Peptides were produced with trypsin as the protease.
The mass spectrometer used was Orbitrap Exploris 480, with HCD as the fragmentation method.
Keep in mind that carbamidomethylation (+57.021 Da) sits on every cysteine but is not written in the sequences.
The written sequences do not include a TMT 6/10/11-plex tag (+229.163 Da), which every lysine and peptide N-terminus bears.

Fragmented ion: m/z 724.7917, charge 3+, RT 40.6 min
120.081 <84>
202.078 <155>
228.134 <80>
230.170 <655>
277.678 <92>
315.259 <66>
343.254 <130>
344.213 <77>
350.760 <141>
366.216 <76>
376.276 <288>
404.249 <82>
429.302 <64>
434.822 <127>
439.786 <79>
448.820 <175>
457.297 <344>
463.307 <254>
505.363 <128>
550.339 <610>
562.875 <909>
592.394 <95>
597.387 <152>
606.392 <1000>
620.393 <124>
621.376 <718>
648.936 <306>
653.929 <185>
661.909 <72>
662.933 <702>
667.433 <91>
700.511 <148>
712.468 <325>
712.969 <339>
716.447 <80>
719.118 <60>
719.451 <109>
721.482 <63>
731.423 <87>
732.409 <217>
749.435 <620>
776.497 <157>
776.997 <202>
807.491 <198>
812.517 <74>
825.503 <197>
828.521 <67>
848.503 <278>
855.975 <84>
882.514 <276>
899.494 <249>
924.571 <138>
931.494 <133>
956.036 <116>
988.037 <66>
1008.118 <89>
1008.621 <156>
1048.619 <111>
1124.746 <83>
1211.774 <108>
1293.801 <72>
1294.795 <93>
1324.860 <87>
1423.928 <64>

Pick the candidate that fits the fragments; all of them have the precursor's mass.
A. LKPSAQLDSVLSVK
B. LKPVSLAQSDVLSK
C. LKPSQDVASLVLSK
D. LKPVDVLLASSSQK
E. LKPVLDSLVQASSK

Selected: E, LKPVLDSLVQASSK. Compare the matched b and y ions: 4 for A, 6 for B, 5 for C, 5 for D and 21 for E.

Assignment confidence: 0.99
Peak annotations: 228.13 [int VQ] | 230.17 [whole tag] | 315.26 [a1] | 343.25 [b1] | 350.76 [b2^2+] | 366.22 [y5-18^2+] | 376.28 [y1] | 448.82 [b4^2+] | 463.31 [y2] | 505.36 [b5^2+] | 550.34 [y3] | 562.88 [b6^2+] | 597.39 [b7-18^2+] | 606.39 [b7^2+] | 621.38 [y4] | 653.93 [b8-18^2+] | 662.93 [b8^2+] | 700.51 [b2] | 712.47 [b9^2+] | 712.97 [b9^2+ isotope] | 719.12 [parent-17^3+] | 719.45 [parent-17^3+ isotope] | 731.42 [y5-18] | 732.41 [y5-17] | 749.44 [y5] | 776.50 [b10^2+] | 777.00 [b10^2+ isotope] | 848.50 [y6] | 1048.62 [y8] | 1124.75 [b6] | 1211.77 [b7] | 1324.86 [b8] | 1423.93 [b9]